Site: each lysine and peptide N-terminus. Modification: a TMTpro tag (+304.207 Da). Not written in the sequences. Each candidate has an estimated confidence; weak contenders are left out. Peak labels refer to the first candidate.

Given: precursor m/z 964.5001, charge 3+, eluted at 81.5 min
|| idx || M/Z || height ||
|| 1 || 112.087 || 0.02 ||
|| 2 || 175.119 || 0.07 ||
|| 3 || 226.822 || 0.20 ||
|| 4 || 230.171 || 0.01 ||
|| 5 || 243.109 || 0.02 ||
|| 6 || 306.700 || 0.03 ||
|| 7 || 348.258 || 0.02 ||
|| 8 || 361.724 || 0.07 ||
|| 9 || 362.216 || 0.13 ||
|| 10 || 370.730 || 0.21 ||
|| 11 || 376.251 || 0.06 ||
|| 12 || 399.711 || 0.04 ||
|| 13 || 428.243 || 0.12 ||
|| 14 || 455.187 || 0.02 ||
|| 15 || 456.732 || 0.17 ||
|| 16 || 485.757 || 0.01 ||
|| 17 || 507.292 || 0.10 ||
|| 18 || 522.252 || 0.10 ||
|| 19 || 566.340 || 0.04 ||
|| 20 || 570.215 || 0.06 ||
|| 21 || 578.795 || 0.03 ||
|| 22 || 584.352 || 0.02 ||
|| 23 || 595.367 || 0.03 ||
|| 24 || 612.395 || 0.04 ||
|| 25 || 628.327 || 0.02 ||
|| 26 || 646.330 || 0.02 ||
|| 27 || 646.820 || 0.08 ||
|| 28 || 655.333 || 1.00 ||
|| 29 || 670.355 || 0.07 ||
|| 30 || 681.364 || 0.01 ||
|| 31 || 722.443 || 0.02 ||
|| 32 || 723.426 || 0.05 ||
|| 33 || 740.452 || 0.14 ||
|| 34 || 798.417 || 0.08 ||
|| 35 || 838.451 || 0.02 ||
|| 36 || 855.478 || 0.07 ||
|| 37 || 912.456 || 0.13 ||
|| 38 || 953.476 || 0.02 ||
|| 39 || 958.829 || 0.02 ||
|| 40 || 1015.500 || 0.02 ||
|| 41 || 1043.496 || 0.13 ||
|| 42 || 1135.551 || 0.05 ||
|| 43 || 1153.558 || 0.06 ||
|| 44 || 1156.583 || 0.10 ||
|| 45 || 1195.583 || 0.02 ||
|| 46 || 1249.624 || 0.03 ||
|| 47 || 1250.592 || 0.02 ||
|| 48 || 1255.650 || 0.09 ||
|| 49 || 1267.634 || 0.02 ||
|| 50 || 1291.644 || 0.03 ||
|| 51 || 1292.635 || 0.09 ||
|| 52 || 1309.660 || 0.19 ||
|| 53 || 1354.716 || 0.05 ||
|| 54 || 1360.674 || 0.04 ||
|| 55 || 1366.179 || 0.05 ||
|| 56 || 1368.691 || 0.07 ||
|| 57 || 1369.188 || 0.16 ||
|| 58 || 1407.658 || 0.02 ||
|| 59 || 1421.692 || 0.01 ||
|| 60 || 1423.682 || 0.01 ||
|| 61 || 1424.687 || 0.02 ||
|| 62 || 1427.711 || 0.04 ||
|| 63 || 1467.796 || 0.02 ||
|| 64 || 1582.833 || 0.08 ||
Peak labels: [(112.087, "R-NH3 immonium"), (175.119, "y1"), (243.109, "QN internal"), (306.700, "y5 2+"), (348.258, "a1"), (362.216, "y6-NH3 2+"), (370.730, "y6 2+"), (376.251, "b1"), (428.243, "y7 2+"), (455.187, "DPNQ internal"), (485.757, "y8 2+"), (507.292, "b2"), (570.215, "PNQDD internal"), (595.367, "y5-NH3"), (612.395, "y5"), (646.330, "y11-H2O 2+"), (646.820, "y11-NH3 2+"), (655.333, "y11 2+"), (670.355, "b3"), (723.426, "y6-NH3"), (740.452, "y6"), (798.417, "b4"), (838.451, "y7-NH3"), (855.478, "y7"), (912.456, "b5"), (953.476, "y8-NH3"), (958.829, "p-NH3 3+"), (1015.500, "a6"), (1043.496, "b6"), (1156.583, "b7"), (1195.583, "y10-NH3"), (1249.624, "y21-H2O 2+"), (1255.650, "b8"), (1291.644, "y11-H2O"), (1292.635, "y11-NH3"), (1309.660, "y11"), (1354.716, "b9"), (1407.658, "y12-NH3"), (1424.687, "y12"), (1467.796, "b10"), (1582.833, "b11")]
Interpretation: AMYQNMLVVIDPNQDDQPALRR
Assignment confidence: confident, 99%
Modifications: only the fixed ones; Chemical formula: C118[13C]7H204N34[15N]2O38S2; Calculated mass: 2890.4754 Da; Error: +1.1 ppm; Matched intensity: 74%; Bonds covered: 16 of 21; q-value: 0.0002; Observed mass: 2890.478 Da

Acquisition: Protease: trypsin. Instrument | Orbitrap Fusion Lumos.